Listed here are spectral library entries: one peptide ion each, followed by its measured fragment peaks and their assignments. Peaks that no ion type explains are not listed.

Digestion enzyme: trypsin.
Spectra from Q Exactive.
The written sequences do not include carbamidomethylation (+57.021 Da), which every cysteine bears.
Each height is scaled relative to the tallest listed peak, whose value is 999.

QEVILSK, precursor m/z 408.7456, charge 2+
72.082 300 immonium V
84.045 112 immonium E-H2O
84.081 194 immonium K-NH3
86.097 999 immonium L/I
101.072 44 a1
129.102 254 y1-H2O
130.086 145 y1-NH3
147.113 267 y1
201.123 81 LS internal
216.134 56 y2-H2O
234.145 186 y2
240.098 55 b2-H2O
241.083 37 b2-NH3
339.166 111 b3-H2O
347.229 164 y3
452.251 92 b4-H2O
460.313 88 y4
559.382 41 y5
565.334 44 b5-H2O
Assignment confidence: high, 99%

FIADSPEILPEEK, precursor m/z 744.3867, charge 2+
120.081 457 immonium F
129.103 45 y1-H2O
147.113 51 y1
227.103 131 PE internal
233.165 793 a2
258.145 76 y2-H2O
261.160 210 b2
276.156 135 y2
340.187 125 PEI internal
356.145 78 PEE internal
387.188 43 y3-H2O
427.219 43 SPEI internal
453.271 40 PEIL internal
484.240 51 y4-H2O
502.251 999 y4
615.335 245 y5
728.418 99 y6
954.515 360 y8
1041.548 161 y9
1156.574 137 y10
1227.607 307 y11
Assignment confidence: high, 99%

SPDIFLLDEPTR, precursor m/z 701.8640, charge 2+
120.081 141 immonium F
157.097 130 a2
175.119 48 y1
185.092 116 b2
213.087 204 PD internal
229.118 33 DI internal
233.165 38 IF-CO internal
261.159 41 IF internal
282.108 72 b3-H2O
300.119 606 b3
326.172 72 PDI internal
356.193 90 y3-NH3
373.219 196 y3
385.208 212 a4
413.203 106 b4
484.252 59 y4-H2O
502.262 445 y4
532.277 51 a5
542.261 36 b5-H2O
560.272 47 b5
617.290 212 y5
730.373 390 y6
843.456 568 y7
990.525 999 y8
1103.611 219 y9
1218.636 261 y10
Assignment confidence: high, 99%